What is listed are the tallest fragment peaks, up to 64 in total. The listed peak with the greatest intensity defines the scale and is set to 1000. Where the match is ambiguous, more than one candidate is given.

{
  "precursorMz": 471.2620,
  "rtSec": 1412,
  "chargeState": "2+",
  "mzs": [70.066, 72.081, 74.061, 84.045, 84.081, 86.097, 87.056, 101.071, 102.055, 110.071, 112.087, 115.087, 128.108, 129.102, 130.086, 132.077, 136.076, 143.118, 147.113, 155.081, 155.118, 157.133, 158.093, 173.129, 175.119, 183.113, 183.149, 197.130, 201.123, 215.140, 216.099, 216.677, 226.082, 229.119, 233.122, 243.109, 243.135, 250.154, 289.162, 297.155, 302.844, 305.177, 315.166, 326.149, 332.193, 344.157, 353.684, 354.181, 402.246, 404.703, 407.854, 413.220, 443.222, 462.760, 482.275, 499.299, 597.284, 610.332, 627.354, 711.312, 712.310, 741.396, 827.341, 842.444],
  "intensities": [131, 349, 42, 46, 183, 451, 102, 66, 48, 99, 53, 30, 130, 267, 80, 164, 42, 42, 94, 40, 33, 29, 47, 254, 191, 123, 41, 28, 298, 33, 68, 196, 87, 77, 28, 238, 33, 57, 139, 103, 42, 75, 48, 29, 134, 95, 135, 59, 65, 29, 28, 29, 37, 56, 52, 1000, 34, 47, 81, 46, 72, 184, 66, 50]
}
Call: VTNQPLGGR
Estimated confidence: 99%
Modified residues: none; Theoretical neutral mass: 940.5090 Da; Mass error: +0.4 ppm; Intensity explained: 63%; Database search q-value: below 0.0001; Taxon: Mus musculus; Order not shown by the fragments: none
Labelled peaks:
  70.07 immonium P
  72.08 immonium V
  74.06 immonium T
  84.05 immonium Q-NH3
  86.10 immonium L/I
  87.06 immonium N
  101.07 immonium Q
  112.09 immonium R-NH3
  158.09 y1-NH3
  173.13 a2
  175.12 y1
  183.11 b2-H2O
  201.12 b2
  216.10 internal TN
  243.11 internal NQ
  250.15 y5 2+
  289.16 y3
  297.16 b3-H2O
  315.17 b3
  344.16 internal TNQ
  402.25 y4
  443.22 b4
  482.28 y5-NH3
  499.30 y5
  610.33 y6-NH3
  627.35 y6
  741.40 y7
  842.44 y8

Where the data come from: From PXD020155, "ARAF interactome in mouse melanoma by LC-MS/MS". Taxonomy: Mus musculus. Sample conditions: strain: NRAS-mutated mouse melanoma cells; material: cultured melanoma cells; medium: HAM F-12 with 10% fetal bovine serum; extract: anti-ARAF immunoprecipitation, on-bead tryptic digest. The digestion used trypsin. Instrument: Q Exactive HF-X; fragmentation: HCD.